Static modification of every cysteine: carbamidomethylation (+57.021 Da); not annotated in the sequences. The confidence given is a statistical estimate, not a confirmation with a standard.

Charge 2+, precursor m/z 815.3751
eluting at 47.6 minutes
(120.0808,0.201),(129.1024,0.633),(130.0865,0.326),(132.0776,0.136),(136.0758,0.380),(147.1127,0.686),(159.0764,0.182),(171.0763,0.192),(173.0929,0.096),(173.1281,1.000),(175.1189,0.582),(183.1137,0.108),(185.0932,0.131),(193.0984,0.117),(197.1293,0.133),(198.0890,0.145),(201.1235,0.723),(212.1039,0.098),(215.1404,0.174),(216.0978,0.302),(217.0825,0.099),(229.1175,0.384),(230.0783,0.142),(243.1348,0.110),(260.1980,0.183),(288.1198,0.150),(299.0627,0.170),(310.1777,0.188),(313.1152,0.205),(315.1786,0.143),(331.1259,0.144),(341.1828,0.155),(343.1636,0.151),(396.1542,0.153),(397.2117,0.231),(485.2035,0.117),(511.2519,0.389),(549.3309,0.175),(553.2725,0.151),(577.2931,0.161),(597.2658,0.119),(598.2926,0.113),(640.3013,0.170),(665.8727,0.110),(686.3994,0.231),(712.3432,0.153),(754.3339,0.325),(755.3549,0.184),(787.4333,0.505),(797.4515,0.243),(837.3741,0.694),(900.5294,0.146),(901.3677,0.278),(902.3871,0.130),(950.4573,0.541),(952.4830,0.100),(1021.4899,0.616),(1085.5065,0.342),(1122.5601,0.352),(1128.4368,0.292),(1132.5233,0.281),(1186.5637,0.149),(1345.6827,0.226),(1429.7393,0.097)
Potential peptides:
1) IDNTTAIM[Oxidation]NENSYK (confidence 0.99)
Mods: oxidation on M8
Elemental formula: C67H108N18O27S
Calculated mass: 1628.7352 Da
Error: +0.3 ppm
Matched intensity: 44%
Backbone bonds with an ion: 11 of 13
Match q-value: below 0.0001
Protein: CLASP_N domain-containing protein (A0A3Q0KPP7)
Species: Schistosoma mansoni
Order taken from the database: I1-D2, A6-I7
Labelled peaks:
129.1024	y1-H2O
130.0865	y1-NH3
136.0758	imm(Y)
147.1127	y1
201.1235	a2
229.1175	b2
310.1777	y2
313.1152	int(DNT-H2O)
331.1259	int(DNT)
343.1636	b3
397.2117	y3
511.2519	y4
598.2926	b6-H2O
640.3013	y5
712.3432	b7-NH3
754.3339	y6
837.3741	y7-CH4SO
901.3677	y7
950.4573	y8-CH4SO
1085.5065	y9
1186.5637	y10

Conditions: Derived from Schistosoma mansoni. Conditions of this sample: material: male posterior third (back end); time: adult, 45 days after mouse infection; sex: male. Cleavage enzyme: trypsin.